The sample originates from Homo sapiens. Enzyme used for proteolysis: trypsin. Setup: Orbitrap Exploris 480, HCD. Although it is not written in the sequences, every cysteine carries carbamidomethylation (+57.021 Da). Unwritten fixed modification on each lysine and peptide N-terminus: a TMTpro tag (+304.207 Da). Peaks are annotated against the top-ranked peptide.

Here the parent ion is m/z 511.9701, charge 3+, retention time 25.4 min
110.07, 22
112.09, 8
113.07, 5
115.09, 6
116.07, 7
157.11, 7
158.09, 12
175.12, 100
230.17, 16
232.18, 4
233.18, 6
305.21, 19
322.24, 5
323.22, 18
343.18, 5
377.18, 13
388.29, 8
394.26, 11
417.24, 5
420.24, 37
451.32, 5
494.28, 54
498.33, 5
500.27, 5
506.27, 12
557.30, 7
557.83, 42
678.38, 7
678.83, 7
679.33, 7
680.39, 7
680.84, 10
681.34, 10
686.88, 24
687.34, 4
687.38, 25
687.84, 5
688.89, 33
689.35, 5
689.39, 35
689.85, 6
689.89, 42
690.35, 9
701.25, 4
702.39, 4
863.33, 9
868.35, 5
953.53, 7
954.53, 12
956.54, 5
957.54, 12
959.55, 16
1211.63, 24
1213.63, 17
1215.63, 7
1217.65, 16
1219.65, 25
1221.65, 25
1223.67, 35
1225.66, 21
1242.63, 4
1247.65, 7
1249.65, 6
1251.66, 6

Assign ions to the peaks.
  175.12 y1+
  417.24 y3+
  557.83 y6++
  420.24 b1+
  557.30 b2+
  343.18 b3++
  157.11 y1-H2O+
  158.09 y1-NH3+
  110.07 Imm-H
  112.09 Imm-R-NH3
  305.21 intact tag

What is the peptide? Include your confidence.
DHQKLER
P(correct): 95%

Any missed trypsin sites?
n = 1; after K4.

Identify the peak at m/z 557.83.
m/z 557.83 is y6++: the last 6 residues (HQKLER), charge 2+.

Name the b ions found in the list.
b1, b2 and b3.